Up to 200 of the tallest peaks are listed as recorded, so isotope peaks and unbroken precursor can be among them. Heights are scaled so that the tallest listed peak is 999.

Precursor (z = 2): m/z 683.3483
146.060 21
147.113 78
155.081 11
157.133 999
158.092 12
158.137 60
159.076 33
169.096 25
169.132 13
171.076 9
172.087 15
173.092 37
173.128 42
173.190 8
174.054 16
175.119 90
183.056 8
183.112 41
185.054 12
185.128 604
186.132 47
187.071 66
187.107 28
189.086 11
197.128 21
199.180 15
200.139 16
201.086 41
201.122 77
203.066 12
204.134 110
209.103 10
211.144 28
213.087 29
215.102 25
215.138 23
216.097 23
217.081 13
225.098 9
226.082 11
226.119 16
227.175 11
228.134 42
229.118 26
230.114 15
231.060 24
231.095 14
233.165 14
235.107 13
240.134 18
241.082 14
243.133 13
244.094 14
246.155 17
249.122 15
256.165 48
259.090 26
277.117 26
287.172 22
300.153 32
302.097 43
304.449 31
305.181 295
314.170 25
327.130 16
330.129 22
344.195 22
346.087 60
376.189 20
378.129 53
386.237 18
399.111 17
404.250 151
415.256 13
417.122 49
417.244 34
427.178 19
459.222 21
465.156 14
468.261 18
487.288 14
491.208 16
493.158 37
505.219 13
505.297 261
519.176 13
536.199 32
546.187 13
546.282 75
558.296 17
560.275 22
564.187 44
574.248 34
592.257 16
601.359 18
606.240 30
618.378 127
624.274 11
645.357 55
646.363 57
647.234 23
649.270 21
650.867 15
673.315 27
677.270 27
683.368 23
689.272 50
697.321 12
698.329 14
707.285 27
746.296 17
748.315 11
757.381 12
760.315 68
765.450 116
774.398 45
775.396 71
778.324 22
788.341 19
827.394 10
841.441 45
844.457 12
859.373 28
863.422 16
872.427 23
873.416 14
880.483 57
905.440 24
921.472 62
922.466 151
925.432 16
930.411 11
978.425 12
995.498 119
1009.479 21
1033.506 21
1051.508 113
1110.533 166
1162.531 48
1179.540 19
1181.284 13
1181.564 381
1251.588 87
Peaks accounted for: y1+ 147.113 | y2+ 204.134 | y3+ 305.181 | y4+ 404.250 | y5+ 505.297 | y6+ 618.378 | y7+ 765.450 | y8+ 880.483 | y9+ 995.498 | y10+ 1110.533 | y11+ 1181.564 | b2+ 185.128 | b3+ 256.165 | b7+ 748.315 | y2-NH3+ 187.107 | y3-H2O+ 287.172 | y4-H2O+ 386.237 | y5-H2O+ 487.288 | y6-NH3+ 601.359 | a2+ 157.133 | int(TG) 159.076 | int(TV-CO) 173.128 | int(TV-H2O) 183.112 | int(AD) 187.071 | int(LT-H2O) 197.128 | int(TV) 201.122 | int(DD-CO) 203.066 | int(LT) 215.138 | int(DD) 231.060 | int(LAD) 300.153 | int(ADD) 302.097 | int(DDD) 346.087 | int(DFL) 376.189 | int(DDF) 378.129 | int(LTVT) 415.256 | int(ADDD) 417.122 | int(DDDF) 493.158 | a2+ isotope 158.137 | b2+ isotope 186.132
Leading candidate: ALADDDFLTVTGK
ID confidence: 99%
Modified residues: none
Theoretical neutral mass: 1364.6824 Da
Mass error: -0.2 ppm
Bonds covered: 11 of 12
Taxon: Homo sapiens
Observed mass: 1364.682 Da
Order taken from the database: A1-L2

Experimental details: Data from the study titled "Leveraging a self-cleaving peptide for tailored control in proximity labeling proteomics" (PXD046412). The sample was obtained from Homo sapiens. Recorded for this sample: material: cells; extract: streptavidin pull-down of biotinylated proteins. The peptides come from proteins digested with trypsin. Measured on Q Exactive HF. The peak lists were processed by MaxQuant, which moves fragments of known charge to their 1+ m/z.